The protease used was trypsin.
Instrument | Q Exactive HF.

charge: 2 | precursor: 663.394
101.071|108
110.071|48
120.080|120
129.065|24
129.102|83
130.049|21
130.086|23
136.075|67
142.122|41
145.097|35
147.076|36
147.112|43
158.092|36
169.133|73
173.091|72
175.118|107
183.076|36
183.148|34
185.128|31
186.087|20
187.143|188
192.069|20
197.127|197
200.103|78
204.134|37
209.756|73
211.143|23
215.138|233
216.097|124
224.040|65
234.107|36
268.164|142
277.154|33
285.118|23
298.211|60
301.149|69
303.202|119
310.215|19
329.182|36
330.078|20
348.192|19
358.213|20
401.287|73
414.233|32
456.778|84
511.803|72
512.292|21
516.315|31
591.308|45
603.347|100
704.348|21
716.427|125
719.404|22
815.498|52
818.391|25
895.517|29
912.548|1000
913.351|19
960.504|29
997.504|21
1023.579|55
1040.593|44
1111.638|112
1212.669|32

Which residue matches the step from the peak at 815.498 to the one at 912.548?
Taking the difference yields 97.050, in agreement with proline (P), residue mass 97.053.

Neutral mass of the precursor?
The neutral mass is 1324.773 Da, from (m/z − 1.00728) × 2.

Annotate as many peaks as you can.
y1+ = 175.118, y3+ = 401.287, y4+ = 516.315, y5+ = 603.347, y6+ = 716.427, y7+ = 815.498, y8+ = 912.548, y8++ = 456.778, y9+ = 1040.593, y10+ = 1111.638, b2+ = 215.138, b4+ = 414.233, y1-NH3+ = 158.092, y8-NH3+ = 895.517, y9-NH3+ = 1023.579, y9-H2O++ = 511.803, y9-NH3++ = 512.292, b2-H2O+ = 197.127, b3-H2O+ = 268.164, a2+ = 187.143, TA-CO internal = 145.097, TA internal = 173.091, AQ internal = 200.103, TAQ internal = 301.149, Q immonium = 101.071

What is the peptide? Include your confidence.
ITAQPVLSDLLR
Match probability: 99%

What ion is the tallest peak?
Ion y8+ is the peak at m/z 912.548: the last 8 residues (PVLSDLLR), charge 1+.